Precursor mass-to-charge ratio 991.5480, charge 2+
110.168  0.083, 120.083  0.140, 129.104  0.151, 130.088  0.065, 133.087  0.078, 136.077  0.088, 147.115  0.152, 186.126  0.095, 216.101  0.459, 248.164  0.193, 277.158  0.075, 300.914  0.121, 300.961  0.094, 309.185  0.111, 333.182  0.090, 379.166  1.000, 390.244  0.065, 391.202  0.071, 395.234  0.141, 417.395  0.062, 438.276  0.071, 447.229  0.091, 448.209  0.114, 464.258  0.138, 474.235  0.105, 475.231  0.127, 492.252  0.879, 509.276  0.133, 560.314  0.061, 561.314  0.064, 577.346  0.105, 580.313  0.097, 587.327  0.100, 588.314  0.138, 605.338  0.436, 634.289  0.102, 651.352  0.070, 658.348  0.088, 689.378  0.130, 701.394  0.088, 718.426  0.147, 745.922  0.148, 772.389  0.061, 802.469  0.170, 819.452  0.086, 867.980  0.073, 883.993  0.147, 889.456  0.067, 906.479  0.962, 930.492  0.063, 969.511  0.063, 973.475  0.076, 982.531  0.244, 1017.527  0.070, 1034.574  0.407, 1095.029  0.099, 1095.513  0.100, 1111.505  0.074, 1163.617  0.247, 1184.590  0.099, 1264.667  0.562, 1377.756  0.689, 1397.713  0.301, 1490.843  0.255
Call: TNYLILTEKPSAAANFTK
Confidence in the match: almost certain, 99%
Formula: C90H144N22O28
Calculated mass: 1981.0520 Da
Matched intensity: 80%
Neutral mass: 1981.081 Da
Fragment annotation:
b3 379.166
y9 906.479
b4 492.252
y13 1377.756
y12 1264.667
b2 216.101
b5 605.338
y10 1034.574
y14 1490.843
y11 1163.617
precursor-18(2+) 982.531
y2 248.164
y15(2+) 802.469
y1 147.115
y1-18 129.104
y14(2+) 745.922
y16(2+) 883.993
b6 718.426
y3 395.234
immonium F 120.083
a4 464.258
b5-17 588.314
y4 509.276
y13(2+) 689.378
b4-17 475.231
a5 577.346
b4-18 474.235
b10(2+) 587.327
y5 580.313
b6-17 701.394
immonium Y 136.077
internal YL 277.158
b16(2+) 867.980
internal NYL 391.202
y6 651.352
y9-17 889.456
y1-17 130.088
internal YLI 390.244
b8-18 930.492

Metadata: Conditions of this sample: material: bacterial cells; medium: meat simulation medium; time: exponential growth phase. Enzyme used for proteolysis: trypsin. The fragmentation method was HCD, and the measurements were made on Q Exactive HF-X.